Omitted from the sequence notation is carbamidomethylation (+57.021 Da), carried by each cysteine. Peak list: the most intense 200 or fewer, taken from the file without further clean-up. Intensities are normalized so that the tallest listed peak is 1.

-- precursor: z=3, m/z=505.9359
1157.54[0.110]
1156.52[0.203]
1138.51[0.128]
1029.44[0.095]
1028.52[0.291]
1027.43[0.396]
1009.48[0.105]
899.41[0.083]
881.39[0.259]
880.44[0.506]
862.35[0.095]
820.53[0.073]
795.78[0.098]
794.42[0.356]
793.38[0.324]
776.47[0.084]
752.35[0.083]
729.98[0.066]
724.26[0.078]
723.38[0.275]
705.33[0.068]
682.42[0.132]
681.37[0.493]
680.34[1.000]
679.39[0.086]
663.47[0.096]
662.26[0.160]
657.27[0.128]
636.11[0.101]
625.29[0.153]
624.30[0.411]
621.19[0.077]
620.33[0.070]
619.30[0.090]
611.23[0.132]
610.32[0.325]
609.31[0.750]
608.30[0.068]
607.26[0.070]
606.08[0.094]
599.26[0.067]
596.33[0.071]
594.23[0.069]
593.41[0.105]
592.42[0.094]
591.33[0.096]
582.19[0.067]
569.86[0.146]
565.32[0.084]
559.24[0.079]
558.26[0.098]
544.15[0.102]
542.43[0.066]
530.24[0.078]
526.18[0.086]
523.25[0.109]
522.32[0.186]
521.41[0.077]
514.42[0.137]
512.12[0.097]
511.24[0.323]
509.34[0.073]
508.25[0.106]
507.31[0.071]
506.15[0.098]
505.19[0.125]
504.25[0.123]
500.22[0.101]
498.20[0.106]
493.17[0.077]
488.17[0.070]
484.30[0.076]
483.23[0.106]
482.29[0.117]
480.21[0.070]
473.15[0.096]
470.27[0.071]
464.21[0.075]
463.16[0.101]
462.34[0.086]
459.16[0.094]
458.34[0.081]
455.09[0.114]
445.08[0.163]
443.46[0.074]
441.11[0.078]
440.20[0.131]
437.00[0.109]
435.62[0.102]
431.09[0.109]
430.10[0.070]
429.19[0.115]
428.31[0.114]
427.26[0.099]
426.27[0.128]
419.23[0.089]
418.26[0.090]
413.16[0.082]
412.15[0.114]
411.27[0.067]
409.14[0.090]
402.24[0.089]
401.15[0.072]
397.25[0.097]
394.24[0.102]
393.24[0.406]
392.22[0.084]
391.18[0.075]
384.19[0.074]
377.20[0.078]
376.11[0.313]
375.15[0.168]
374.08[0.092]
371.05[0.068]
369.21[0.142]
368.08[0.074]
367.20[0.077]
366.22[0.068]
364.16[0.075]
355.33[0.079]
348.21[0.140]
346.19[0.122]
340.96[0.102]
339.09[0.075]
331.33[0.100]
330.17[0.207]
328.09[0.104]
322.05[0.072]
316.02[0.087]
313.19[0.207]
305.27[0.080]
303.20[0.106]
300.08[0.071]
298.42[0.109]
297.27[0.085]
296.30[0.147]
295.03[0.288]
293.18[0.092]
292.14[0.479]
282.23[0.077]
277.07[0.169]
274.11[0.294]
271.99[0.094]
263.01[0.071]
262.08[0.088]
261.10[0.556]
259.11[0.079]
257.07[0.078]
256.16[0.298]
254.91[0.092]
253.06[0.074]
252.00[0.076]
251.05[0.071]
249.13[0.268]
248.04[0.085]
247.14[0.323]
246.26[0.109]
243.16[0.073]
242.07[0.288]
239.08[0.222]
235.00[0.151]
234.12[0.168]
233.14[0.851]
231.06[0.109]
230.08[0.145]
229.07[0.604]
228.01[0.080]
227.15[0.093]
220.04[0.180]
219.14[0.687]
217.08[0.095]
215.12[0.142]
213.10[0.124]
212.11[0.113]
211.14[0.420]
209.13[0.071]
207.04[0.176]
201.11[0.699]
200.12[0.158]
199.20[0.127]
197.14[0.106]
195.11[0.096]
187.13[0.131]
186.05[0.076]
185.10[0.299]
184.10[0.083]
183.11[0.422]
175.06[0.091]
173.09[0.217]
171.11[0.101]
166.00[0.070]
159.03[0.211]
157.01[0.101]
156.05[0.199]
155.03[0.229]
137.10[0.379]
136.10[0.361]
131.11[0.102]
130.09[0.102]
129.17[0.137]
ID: IFVEFSIASETHK(+8.01) (prob. 99%)
Theoretical neutral mass: 1514.7860 Da
Precursor neutral mass: 1514.786 Da
Residues whose order the peaks leave open: I1-F2
Peak labels: 680.34: y6, 233.14: a2, 609.31: y5, 261.10: b2, 880.44: y8, 292.14: y2, 393.24: y3, 1027.43: y9, 137.10: y1-H2O, 610.32: y5 iso1, 793.38: y7, 274.11: y2-H2O, 1028.52: y9 iso1, 723.38: b6, 881.39: y8 iso1, 155.03: y1, 1156.52: y10, 522.32: y4, 375.15: y3-H2O, 514.42: y9 2+, 1157.54: y10 iso1, 394.24: y3 iso1, 397.25: y7 2+, 724.26: b6 iso1, 705.33: b6-H2O

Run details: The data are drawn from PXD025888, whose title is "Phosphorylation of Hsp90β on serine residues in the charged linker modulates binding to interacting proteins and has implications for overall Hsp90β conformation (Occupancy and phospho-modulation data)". Source species: Homo sapiens. The peptides were measured on Orbitrap Fusion. Fragment masses are of low resolution, good to about 0.5 m/z.